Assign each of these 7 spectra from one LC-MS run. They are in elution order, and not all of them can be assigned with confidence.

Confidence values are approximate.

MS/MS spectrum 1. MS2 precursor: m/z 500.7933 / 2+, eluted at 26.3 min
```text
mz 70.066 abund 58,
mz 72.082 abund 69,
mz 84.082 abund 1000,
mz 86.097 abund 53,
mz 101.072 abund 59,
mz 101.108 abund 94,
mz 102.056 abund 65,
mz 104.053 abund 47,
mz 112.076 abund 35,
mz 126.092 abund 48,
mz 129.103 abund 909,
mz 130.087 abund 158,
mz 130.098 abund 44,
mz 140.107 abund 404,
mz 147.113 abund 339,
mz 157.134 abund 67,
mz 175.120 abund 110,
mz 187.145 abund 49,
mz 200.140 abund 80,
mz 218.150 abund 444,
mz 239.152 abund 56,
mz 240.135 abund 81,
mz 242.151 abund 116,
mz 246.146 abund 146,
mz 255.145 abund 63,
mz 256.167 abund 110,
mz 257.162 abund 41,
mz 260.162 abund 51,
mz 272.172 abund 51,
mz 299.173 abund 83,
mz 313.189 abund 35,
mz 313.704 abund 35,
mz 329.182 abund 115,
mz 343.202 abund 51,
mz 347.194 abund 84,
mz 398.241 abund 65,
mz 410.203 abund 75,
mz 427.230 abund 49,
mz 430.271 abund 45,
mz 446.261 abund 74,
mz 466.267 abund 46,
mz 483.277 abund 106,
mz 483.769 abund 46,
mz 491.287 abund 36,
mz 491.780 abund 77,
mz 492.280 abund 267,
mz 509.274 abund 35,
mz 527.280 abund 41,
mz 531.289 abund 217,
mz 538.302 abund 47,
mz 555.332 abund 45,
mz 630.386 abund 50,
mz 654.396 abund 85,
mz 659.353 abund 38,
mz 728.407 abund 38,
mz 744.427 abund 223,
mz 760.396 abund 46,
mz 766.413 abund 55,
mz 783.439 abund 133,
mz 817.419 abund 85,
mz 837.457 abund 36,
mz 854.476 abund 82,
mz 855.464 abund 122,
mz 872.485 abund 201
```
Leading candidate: KQNK[+56.0262]VEAK (confidence 0.90)
Theoretical neutral mass: 999.5713 Da
Intensity explained: 67%
Bond coverage: 7 of 7
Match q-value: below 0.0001
Protein match: Lupus La protein (SSB, P05455)
Observed mass: 999.572 Da
Stretches of unproven order: none
Identified fragments:
K-NH3 immonium	84.082
y(1)-H2O	129.103
y(2)	218.150
y(1)	147.113
prec-NH3(2+)	492.280
y(6)	744.427
y(7)	872.485
y(1)-NH3	130.087
b(6)	783.439
y(7)-NH3	855.464
y(3)-H2O	329.182
a(1)	101.108
b(5)	654.396
y(3)	347.194
b(7)	854.476
b(2)-NH3	240.135
y(2)-H2O	200.140
y(4)	446.261
V immonium	72.082
E immonium	102.056
internal-NK[+56.0262]V	398.241
Q immonium	101.072
b(2)-H2O	239.152
b(6)-NH3	766.413
y(5)	630.386
internal-QNK[+56.0262]	427.230
b(4)-NH3	538.302
b(4)	555.332
b(2)	257.162
internal-NK[+56.0262]VE	527.280
b(7)-NH3	837.457

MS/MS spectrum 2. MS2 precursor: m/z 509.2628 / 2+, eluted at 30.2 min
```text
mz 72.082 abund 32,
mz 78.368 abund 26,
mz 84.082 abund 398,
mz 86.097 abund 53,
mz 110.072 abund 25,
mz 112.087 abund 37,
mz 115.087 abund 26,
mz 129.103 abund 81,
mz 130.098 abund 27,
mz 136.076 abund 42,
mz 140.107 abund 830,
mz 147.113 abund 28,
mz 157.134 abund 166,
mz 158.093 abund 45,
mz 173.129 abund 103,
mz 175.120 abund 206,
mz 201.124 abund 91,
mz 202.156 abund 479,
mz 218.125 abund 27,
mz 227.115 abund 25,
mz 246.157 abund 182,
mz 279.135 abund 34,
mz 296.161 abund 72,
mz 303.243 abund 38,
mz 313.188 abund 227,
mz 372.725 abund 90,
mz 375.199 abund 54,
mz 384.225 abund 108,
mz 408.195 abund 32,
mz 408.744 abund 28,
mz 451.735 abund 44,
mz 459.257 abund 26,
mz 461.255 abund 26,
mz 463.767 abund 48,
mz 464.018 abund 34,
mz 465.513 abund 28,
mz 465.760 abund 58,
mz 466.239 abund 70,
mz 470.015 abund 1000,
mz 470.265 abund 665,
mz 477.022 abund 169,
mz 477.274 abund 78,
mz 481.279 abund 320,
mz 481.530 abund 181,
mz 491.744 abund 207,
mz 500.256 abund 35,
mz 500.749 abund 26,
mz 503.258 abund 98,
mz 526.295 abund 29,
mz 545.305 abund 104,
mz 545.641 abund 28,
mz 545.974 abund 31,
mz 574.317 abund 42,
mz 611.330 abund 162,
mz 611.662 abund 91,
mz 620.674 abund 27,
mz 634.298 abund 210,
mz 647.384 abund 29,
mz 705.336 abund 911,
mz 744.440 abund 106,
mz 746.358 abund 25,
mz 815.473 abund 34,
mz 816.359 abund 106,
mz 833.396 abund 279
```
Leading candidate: K[+56.0262]QAMQEAR (confidence 0.85)
Theoretical neutral mass: 1016.5073 Da
Intensity explained: 30%
Bond coverage: 7 of 7
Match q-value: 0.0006
Protein match: Single-pass membrane and coiled-coil domain-containing protein 4 (SMCO4, Q9NRQ5)
Observed mass: 1016.511 Da
Stretches of unproven order: none
Identified fragments:
y(6)	705.336
y(7)	833.396
b(2)	313.188
y(5)	634.298
y(1)	175.120
y(2)	246.157
a(1)	157.134
b(3)	384.225
y(4)	503.258
b(2)-NH3	296.161
y(3)	375.199
y(1)-NH3	158.093
R-NH3 immonium	112.087
prec-H2O(2+)	500.256
y(7)-H2O(2+)	408.195
prec-NH3(2+)	500.749

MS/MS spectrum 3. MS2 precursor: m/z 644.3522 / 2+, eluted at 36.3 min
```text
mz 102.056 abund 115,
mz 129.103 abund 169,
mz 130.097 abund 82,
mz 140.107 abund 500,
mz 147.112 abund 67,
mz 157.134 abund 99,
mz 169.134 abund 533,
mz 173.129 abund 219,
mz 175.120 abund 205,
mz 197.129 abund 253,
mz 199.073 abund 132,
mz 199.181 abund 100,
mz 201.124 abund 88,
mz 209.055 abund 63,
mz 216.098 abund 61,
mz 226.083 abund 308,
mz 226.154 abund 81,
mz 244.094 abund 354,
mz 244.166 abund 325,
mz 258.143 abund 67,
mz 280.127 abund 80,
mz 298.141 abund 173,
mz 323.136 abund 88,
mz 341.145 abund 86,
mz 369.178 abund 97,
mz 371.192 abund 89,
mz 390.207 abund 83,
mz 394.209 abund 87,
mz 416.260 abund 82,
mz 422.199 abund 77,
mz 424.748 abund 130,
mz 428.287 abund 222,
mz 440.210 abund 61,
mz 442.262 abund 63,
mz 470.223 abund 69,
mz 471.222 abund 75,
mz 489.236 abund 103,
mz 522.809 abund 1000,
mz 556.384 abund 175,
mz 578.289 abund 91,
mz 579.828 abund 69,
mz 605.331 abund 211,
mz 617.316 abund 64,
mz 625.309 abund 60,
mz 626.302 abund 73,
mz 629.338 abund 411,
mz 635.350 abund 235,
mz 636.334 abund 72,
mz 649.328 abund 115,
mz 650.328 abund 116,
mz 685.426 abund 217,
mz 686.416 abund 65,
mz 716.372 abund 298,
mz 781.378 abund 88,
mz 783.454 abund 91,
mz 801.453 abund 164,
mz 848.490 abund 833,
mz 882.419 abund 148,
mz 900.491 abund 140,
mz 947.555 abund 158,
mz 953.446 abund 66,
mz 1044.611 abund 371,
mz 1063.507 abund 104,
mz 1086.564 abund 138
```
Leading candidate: ENPVYEKK[+56.0262]PK (confidence 0.85)
Theoretical neutral mass: 1286.6871 Da
Intensity explained: 59%
Bond coverage: 9 of 9
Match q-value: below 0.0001
Protein match: Large ribosomal subunit protein uL18 (RPL5, P46777)
Observed mass: 1286.690 Da
Stretches of unproven order: none
Identified fragments:
y(8)(2+)	522.809
y(6)	848.490
internal-PV-CO	169.134
y(8)	1044.611
b(2)	244.094
y(2)	244.166
b(2)-H2O	226.083
internal-PV	197.129
prec-H2O(2+)	635.350
y(3)	428.287
y(5)	685.426
internal-YEKK[+56.0262]	605.331
y(4)	556.384
y(1)-H2O	129.103
internal-PVYEKK[+56.0262]	801.453
y(7)	947.555
y(6)(2+)	424.748
a(1)	102.056
internal-PVYE	489.236
b(3)-H2O	323.136
b(3)	341.145
y(2)-H2O	226.154
b(4)-H2O	422.199
y(9)(2+)	579.828
y(1)	147.112
internal-EK	258.143
a(2)	216.098
b(4)	440.210

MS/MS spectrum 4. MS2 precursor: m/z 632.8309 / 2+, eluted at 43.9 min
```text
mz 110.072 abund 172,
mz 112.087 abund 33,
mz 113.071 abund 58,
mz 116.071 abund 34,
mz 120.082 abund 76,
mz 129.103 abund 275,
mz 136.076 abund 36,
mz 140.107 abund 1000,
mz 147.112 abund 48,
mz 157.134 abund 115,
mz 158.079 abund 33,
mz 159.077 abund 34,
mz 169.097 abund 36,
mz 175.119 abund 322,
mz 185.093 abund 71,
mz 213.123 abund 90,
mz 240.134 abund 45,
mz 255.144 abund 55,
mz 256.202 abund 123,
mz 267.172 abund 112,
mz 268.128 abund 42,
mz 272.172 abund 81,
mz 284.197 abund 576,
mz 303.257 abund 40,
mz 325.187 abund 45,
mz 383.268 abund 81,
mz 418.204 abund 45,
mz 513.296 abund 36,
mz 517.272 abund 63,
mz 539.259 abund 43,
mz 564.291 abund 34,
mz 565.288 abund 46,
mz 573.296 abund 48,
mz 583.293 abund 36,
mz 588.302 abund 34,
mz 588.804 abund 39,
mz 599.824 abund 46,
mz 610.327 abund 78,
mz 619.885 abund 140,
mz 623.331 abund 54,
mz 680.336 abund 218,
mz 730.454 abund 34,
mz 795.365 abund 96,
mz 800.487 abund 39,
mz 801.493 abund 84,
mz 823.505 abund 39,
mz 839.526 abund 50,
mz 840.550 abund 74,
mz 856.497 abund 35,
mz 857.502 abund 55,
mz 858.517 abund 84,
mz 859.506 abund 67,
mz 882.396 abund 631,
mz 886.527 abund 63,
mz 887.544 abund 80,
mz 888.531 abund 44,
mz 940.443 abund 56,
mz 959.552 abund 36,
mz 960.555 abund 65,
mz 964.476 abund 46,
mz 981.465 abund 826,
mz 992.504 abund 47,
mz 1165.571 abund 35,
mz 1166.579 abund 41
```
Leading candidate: VK[+56.0262]VSDYVQDR (confidence 0.90)
Theoretical neutral mass: 1263.6459 Da
Intensity explained: 44%
Bond coverage: 8 of 9
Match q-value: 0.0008
Protein match: tRNA (guanine-N(7)-)-methyltransferase (METTL1, Q9UBP6)
Observed mass: 1263.647 Da
Stretches of unproven order: Q8-D9
Identified fragments:
y(8)	981.465
y(7)	882.396
b(2)	284.197
y(1)	175.119
y(5)	680.336
a(2)	256.202
b(2)-NH3	267.172
y(6)	795.365
b(3)	383.268
y(4)	517.272
y(3)	418.204
y(9)(2+)	583.293
Y immonium	136.076
R-NH3 immonium	112.087

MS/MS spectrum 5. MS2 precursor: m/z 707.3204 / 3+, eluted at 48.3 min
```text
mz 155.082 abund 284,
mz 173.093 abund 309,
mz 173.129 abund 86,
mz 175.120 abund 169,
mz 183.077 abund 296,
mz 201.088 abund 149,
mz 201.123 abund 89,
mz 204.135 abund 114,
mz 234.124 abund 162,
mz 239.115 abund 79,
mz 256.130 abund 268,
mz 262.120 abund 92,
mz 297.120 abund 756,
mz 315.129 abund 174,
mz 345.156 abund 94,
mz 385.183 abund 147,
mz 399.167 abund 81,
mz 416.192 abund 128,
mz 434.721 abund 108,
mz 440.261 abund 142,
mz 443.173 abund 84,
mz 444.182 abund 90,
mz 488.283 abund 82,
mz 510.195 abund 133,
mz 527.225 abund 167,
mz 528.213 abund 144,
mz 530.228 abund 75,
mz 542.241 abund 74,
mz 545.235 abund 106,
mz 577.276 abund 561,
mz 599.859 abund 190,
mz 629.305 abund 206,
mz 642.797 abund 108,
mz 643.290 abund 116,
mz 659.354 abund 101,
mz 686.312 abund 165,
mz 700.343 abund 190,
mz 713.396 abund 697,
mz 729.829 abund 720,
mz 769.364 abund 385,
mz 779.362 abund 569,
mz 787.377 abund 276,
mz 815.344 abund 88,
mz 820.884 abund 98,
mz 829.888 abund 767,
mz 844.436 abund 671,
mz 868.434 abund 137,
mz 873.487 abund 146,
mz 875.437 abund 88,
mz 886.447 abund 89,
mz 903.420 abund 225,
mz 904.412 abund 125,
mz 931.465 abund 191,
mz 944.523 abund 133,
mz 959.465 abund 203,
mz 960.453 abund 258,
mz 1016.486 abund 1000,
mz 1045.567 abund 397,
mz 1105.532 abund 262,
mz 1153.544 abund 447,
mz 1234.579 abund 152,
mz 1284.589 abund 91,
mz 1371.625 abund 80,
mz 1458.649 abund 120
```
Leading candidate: EANFTVSSMHGDMPQK[+56.0262]ER (confidence 0.80)
Observed mass: 2118.939 Da
Identified fragments:
y(8)	1016.486
y(14)(2+)	829.888
b(3)-H2O	297.120
y(12)(2+)	729.829
y(5)	713.396
y(6)	844.436
y(13)(2+)	779.362
y(9)(2+)	577.276
y(9)	1153.544
a(2)	173.093
b(2)-H2O	183.077
y(15)(2+)	903.420
y(7)	959.465
b(3)	315.129
y(1)	175.120
y(11)(2+)	686.312
internal-NF-CO	234.124
b(2)	201.088
y(12)	1458.649
y(10)(2+)	642.797
b(5)-H2O	545.235
y(14)-H2O(2+)	820.884
internal-NF	262.120
y(10)	1284.589
internal-TV	201.123
internal-TV-CO	173.129
internal-SSMH	443.173
y(3)	488.283
y(11)	1371.625

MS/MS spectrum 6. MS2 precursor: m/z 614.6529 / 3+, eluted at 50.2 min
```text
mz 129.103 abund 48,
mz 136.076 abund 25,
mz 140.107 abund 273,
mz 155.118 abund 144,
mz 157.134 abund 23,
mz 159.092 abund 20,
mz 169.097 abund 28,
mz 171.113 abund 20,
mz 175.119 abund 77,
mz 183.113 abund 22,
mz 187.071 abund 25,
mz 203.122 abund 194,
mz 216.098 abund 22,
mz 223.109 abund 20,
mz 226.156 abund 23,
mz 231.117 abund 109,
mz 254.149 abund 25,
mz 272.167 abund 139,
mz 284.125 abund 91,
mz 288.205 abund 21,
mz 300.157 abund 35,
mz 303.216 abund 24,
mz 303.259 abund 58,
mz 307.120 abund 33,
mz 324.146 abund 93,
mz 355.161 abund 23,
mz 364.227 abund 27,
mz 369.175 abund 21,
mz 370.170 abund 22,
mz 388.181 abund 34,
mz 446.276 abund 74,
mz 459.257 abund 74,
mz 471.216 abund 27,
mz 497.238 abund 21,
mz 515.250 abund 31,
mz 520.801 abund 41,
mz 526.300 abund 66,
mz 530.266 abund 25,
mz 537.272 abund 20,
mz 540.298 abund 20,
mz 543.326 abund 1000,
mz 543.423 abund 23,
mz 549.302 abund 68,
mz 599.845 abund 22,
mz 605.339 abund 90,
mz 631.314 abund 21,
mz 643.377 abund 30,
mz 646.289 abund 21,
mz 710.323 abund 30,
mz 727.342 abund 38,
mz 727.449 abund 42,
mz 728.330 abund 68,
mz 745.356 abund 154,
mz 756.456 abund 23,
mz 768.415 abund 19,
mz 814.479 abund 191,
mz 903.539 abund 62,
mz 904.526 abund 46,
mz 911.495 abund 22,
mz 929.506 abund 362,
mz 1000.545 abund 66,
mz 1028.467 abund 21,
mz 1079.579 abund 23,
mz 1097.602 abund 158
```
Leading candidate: VMLGETNPADSK[+56.0262]PGTIR (confidence 0.90)
Theoretical neutral mass: 1840.9353 Da
Intensity explained: 67%
Bond coverage: 12 of 16
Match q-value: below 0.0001
Observed mass: 1840.937 Da
Stretches of unproven order: V1-M2, L3-E5, G14-T15
Identified fragments:
y(5)	543.326
y(8)	929.506
a(2)	203.122
y(7)	814.479
y(10)	1097.602
b(7)	745.356
y(5)(2+)	272.167
b(2)	231.117
internal-PAD	284.125
y(1)	175.119
y(4)	446.276
b(7)-NH3	728.330
y(10)(2+)	549.302
y(9)	1000.545
y(5)-NH3	526.300
y(6)	727.449
internal-LGE	300.157
internal-PA	169.097
y(6)(2+)	364.227
internal-GE	187.071
b(5)	530.266
y(10)-H2O	1079.579
internal-TN	216.098
y(8)-H2O	911.495
b(10)	1028.467
b(6)	631.314
y(2)	288.205
y(10)-H2O(2+)	540.298
internal-LG	171.113

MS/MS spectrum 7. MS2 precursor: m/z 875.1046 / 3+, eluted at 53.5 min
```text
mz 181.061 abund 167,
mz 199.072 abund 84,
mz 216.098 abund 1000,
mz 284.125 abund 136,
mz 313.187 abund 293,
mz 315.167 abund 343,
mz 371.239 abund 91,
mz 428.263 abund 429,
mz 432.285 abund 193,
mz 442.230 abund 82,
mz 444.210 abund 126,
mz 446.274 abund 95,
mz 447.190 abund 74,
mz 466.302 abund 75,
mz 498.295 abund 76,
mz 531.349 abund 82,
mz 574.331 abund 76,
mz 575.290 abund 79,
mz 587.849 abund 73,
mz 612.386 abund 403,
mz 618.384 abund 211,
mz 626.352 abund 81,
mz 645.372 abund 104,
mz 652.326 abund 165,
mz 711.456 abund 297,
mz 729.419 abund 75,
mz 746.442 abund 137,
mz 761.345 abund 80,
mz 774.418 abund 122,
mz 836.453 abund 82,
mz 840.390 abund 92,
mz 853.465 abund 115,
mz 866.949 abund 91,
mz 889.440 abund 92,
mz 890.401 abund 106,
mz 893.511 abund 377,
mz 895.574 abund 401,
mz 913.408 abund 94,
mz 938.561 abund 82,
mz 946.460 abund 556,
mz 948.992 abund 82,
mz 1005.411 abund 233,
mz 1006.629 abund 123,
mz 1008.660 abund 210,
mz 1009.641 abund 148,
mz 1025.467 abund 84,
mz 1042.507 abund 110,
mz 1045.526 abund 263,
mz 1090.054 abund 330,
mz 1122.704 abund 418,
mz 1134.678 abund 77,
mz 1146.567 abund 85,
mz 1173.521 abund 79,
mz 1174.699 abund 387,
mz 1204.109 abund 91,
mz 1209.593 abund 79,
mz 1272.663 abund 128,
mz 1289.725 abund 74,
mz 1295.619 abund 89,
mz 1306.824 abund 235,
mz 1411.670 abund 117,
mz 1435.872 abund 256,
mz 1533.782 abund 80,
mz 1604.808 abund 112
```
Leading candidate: SQVEPADYKADEDPALFQSVK[+56.0262]TK isolated at M+1 (confidence 0.75)
Observed mass: 2622.292 Da (M+1 peak)
Identified fragments:
b(2)	216.098
y(10)	1174.699
y(7)	893.511
b(3)	315.167
y(19)(2+)	1090.054
y(5)	618.384
y(3)	432.285
y(6)	746.442
internal-PAD	284.125
b(4)	444.210
y(14)	1604.808
b(8)	890.401
y(21)(2+)	1204.109
b(2)-NH3	199.072
y(4)	531.349
y(13)	1533.782
y(6)-NH3	729.419
y(11)	1289.725
internal-PADY	447.190
y(10)(2+)	587.849

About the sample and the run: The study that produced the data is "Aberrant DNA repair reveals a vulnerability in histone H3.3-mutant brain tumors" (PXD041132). The sample was taken from Homo sapiens. The study asks how pediatric glioma histone H3.3 mutations (K27M, G34R, G34V) affect histone modifications alongside aberrant DNA repair. U2OS cells expressing SNAP-tagged wild-type or mutant H3.3 were extracted, and histone bands were profiled for post-translational modifications by label-free LC-MS/MS, with solvent blanks included. Recorded for this sample: strain: U2OS; material: cells (histone gel bands from total extract). enzyme=trypsin. Run on Q Exactive HF, fragmented with HCD.